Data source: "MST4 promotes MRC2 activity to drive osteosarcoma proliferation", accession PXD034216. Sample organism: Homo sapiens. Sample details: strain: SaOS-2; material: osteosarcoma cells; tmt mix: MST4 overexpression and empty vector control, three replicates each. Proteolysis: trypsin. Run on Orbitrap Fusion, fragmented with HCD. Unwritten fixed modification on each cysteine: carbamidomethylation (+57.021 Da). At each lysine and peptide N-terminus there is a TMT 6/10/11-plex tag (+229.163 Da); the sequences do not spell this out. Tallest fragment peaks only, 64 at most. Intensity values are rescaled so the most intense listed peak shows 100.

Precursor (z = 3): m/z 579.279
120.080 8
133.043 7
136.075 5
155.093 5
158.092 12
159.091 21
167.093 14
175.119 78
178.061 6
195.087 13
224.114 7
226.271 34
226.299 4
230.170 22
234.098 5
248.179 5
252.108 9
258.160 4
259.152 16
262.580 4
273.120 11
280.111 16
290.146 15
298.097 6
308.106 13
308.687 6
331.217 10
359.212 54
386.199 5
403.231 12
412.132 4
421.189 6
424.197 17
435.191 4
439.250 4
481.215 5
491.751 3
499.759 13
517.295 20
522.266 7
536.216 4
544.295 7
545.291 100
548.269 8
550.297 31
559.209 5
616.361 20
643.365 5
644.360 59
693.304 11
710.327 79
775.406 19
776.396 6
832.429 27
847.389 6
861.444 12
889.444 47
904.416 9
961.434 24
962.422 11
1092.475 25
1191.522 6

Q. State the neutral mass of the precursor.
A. It is 1734.815 Da, since (m/z − 1.00728) × 3 gives that value.

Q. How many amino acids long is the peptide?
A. The peptide is 12 residues long.

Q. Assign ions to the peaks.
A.
m/z 175.12: y1
m/z 290.15: y2
m/z 403.23: y3
m/z 550.30: y4
m/z 710.33: y5
m/z 847.39: y6
m/z 424.20: y6^2
m/z 904.42: y7
m/z 961.43: y8
m/z 481.22: y8^2
m/z 1092.48: y9
m/z 1191.52: y10
m/z 359.21: b1
m/z 545.29: b2
m/z 644.36: b3
m/z 775.41: b4
m/z 832.43: b5
m/z 889.44: b6
m/z 158.09: y1-17
m/z 273.12: y2-17
m/z 386.20: y3-17
m/z 693.30: y5-17
m/z 331.22: a1
m/z 517.30: a2
m/z 616.36: a3
m/z 861.44: a6
m/z 167.09: int GH-28
m/z 195.09: int GH
m/z 252.11: int GGH
m/z 280.11: int CF-28
m/z 298.10: int HC
m/z 308.11: int CF
m/z 421.19: int CFL
m/z 536.22: int CFLD
m/z 120.08: immonium F
m/z 133.04: immonium C(cam)
m/z 159.09: immonium W
m/z 230.17: intact tag

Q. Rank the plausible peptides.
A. EWVMGGHCFLDR
P(correct): 99%

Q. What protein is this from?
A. Myotubularin-related protein 12 (MTMR12, Q9C0I1), residues 426 to 437.